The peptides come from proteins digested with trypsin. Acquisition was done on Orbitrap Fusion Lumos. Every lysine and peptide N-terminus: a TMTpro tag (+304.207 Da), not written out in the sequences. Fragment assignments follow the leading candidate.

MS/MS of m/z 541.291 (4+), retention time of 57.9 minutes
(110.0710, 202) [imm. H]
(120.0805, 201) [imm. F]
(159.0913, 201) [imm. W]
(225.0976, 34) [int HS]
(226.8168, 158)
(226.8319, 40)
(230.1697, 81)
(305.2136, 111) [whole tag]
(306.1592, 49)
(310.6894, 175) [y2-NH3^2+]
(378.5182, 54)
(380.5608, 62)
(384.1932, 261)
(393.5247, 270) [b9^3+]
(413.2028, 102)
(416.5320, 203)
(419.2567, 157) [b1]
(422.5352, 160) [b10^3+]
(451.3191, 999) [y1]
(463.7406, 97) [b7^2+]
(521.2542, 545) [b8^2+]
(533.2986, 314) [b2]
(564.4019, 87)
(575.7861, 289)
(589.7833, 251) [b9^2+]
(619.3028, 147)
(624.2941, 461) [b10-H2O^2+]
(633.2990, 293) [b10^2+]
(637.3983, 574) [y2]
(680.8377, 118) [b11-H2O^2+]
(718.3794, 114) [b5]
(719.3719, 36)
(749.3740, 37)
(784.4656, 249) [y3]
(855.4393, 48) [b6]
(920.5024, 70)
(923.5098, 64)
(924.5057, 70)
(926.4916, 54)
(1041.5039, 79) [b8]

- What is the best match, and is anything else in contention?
  - NNAGGHAN(+0.98)HSLFWK | 0.99

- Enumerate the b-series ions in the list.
  b1, b2, b5, b6, b7, b8, b9 and b10.

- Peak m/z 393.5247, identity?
  Ion b9^3+ is the peak at m/z 393.5247: the first 9 residues (NNAGGHANH), charge 3+.